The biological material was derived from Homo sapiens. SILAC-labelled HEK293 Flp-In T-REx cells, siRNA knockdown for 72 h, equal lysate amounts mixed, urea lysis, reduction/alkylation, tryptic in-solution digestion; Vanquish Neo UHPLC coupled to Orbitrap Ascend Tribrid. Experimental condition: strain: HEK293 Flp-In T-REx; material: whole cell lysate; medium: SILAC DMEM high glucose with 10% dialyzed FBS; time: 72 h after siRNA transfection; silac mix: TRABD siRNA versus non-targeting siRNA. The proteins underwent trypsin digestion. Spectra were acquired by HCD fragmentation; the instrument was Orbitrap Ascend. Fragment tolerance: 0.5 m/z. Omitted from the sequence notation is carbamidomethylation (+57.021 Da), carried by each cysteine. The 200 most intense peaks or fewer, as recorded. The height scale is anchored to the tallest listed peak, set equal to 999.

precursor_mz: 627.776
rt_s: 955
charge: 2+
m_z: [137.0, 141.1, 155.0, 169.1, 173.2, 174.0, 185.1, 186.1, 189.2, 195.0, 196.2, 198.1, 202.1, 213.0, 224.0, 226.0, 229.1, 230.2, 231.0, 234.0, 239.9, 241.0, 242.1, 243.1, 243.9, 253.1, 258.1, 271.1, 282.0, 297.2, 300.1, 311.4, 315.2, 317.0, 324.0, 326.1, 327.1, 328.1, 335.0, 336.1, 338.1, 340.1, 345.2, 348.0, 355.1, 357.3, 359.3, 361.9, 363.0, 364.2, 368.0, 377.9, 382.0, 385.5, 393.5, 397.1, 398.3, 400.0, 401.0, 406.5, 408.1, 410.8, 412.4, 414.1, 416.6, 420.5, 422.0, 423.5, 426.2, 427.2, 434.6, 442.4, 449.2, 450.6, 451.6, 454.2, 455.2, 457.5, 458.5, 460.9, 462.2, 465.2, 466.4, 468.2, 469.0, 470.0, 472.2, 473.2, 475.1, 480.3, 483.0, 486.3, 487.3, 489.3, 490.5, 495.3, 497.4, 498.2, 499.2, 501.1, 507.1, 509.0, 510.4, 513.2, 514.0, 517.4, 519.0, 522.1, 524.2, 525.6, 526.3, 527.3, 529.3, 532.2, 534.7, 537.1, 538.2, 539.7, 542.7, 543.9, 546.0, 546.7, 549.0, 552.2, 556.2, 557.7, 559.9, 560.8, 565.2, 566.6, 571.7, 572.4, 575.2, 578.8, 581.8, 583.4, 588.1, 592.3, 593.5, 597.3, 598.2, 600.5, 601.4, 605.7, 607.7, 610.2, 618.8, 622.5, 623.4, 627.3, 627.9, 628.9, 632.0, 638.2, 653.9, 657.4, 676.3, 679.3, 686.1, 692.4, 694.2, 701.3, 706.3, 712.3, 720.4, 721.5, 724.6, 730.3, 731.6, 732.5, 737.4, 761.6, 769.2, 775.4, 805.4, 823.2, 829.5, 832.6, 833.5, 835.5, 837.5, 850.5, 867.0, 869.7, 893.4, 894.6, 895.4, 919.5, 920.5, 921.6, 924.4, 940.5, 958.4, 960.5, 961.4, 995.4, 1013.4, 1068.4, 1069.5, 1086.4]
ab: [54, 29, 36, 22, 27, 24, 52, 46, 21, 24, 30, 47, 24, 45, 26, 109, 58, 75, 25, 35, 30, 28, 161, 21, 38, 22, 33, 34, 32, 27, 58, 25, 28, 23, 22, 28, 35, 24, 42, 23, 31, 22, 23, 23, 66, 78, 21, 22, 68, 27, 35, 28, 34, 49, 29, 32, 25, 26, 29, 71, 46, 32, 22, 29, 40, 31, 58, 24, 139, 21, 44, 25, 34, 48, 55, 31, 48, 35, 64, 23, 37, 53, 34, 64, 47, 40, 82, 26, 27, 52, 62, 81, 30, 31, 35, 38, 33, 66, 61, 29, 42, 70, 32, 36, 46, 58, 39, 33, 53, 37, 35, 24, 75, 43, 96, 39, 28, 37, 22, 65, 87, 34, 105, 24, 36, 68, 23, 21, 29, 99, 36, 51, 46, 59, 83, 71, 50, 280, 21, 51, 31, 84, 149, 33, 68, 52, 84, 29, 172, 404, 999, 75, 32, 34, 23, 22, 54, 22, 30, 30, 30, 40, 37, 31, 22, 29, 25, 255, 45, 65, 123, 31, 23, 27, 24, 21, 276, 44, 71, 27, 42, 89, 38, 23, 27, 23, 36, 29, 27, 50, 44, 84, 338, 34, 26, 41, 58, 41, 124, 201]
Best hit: APQEVEEDDGR(+10.01) [99%]
Modified residues: a heavy SILAC label on R11
Explained intensity: 21%
Backbone bonds with an ion: 9 of 10
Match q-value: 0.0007
Observed mass: 1253.537 Da
Order not shown by the fragments: none
Assignments:
- 141.1: a2
- 169.1: b2
- 185.1: y1
- 242.1: y2
- 297.2: b3
- 340.1: y3-NH3
- 408.1: b4-H2O
- 426.2: b4
- 427.2: b4 isotope
- 455.2: y4-NH3
- 472.2: y4
- 473.2: y4 isotope
- 592.3: y10^2+
- 601.4: y5
- 618.8: precursor-H2O^2+
- 730.3: y6
- 829.5: y7
- 958.4: y8
- 1013.4: b9
- 1086.4: y9